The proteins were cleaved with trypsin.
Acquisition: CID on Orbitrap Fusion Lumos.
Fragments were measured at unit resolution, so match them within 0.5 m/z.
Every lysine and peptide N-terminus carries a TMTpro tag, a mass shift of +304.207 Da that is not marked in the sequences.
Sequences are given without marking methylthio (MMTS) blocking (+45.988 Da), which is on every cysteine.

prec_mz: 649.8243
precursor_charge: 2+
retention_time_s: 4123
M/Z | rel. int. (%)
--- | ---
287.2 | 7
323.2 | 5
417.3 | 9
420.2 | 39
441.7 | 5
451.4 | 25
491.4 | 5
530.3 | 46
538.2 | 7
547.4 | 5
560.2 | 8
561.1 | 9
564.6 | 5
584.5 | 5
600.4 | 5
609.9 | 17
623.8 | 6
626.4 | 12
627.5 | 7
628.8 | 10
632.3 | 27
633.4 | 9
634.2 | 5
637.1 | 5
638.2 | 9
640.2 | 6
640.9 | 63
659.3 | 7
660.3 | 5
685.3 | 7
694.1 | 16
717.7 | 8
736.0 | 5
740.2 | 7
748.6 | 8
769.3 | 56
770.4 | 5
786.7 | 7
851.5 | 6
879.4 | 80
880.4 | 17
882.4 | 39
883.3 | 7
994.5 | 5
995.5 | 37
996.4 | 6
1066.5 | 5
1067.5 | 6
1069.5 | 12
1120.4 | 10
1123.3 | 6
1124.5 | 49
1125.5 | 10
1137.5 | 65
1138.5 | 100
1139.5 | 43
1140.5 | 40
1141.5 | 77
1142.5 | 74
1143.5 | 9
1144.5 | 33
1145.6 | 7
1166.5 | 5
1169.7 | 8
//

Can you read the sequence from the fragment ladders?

The precursor at m/z 649.8243, charge 2+, has a neutral mass of 1297.634 Da.

y series read C-terminus first; origin at water plus a proton (19.018):
y? 417.3: +398.3 = residues left unassigned
y? 530.3: +113.0 = L/I
y? 659.3: +129.0 = E
y? 879.4: +220.1 = a gap, perhaps A + C(+45.99), or G + Y
MH+ - last y ion: 419.2 = D with the terminal +304.21

Start at 1.007 (a proton) and follow the b series from the N-terminus:
b1 420.2: +419.2 = D with the terminal +304.21
b2 491.4: +71.2 = A
b3 640.2: +148.8 = C(+45.99)
b4 769.3: +129.1 = E
b5 882.4: +113.1 = L/I
b6 995.5: +113.1 = L/I
b7 1124.5: +129.0 = E
From the last b ion up to MH+ less water: 156.1 = R

The matched peptide is DACELIER, calculated mass 1297.633 Da. Caveat: nothing in these steps tells L from I.

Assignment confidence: 99%
What each peak is: [(417.3, "y3 +IER"), (530.3, "y4 +L"), (659.3, "y5 +E"), (879.4, "y7 +AC"), (420.2, "b1 +D"), (491.4, "b2 +A"), (640.2, "b3 +C"), (769.3, "b4 +E"), (882.4, "b5 +L"), (995.5, "b6 +I"), (1124.5, "b7 +E"), (287.2, "y2-NH3"), (640.9, "p-H2O++"), (770.4, "b4 isotope"), (880.4, "y7 isotope"), (883.3, "b5 isotope"), (996.4, "b6 isotope"), (1125.5, "b7 isotope")]